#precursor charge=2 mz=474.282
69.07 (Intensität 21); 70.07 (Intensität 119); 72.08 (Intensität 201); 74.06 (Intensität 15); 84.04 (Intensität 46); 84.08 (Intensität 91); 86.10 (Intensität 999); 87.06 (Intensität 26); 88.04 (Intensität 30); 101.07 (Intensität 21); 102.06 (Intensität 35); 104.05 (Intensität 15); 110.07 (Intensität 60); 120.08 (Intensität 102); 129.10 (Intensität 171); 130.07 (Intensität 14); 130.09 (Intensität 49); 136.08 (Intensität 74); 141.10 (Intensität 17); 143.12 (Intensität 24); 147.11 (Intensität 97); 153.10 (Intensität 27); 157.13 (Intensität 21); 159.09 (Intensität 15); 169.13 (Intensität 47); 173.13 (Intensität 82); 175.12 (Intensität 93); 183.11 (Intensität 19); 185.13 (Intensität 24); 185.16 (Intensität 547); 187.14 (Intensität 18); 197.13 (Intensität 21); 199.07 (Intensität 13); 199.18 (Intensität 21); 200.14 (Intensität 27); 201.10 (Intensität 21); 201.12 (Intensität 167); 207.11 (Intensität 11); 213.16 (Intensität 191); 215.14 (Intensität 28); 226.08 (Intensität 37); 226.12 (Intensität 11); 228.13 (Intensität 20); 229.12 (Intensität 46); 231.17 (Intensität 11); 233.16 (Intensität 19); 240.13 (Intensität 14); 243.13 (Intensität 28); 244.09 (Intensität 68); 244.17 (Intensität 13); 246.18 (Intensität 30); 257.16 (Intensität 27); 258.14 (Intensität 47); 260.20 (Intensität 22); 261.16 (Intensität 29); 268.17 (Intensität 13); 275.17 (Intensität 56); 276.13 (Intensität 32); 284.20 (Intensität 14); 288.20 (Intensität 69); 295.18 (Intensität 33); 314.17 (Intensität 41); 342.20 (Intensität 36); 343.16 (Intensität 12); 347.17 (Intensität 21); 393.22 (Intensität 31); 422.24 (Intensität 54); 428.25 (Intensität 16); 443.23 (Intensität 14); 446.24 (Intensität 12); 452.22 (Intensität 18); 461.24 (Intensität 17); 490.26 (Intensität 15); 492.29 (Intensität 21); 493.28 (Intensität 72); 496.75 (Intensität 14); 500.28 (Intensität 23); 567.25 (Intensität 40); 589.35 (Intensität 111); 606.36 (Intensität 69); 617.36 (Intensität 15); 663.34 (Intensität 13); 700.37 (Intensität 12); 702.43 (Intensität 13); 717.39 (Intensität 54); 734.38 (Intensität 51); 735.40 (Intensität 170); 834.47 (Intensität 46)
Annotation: y1 +K 147.11, y2 +Q 275.17, y3 +F 422.24, y4 +A 493.28, y5 +L 606.36, y6 +E 735.40, y7 +V 834.47, b2 +IV 213.16, b3 +E 342.20, y1-H2O 129.10, y1-NH3 130.09, y2-H2O 257.16, y2-NH3 258.14, y6-H2O 717.39, a2 185.16, internal LA-CO 157.13, internal LA 185.13, internal VE-CO 201.12, internal VE 229.12, internal FQ 276.13, internal ELA 314.17, internal AFQ 347.17, V immonium 72.08, E-H2O immonium 84.04, K-NH3 immonium 84.08, L/I immonium 86.10, Q immonium 101.07, E immonium 102.06, F immonium 120.08
Candidate: IVELAFQK
Est. probability: 0.99
Mods: none
Chemical formula: C45H74N10O12
Share of listed intensity explained: 67%
Bond coverage: 7 of 7
Protein: EF-hand domain-containing protein (100116214, A0A7M7T7J1)
Observed mass: 946.549 Da
Residues the ladder does not order: none

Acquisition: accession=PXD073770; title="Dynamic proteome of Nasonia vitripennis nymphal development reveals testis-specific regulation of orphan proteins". Organism: Nasonia vitripennis. The digesting enzyme was trypsin. Measured on Q Exactive HF.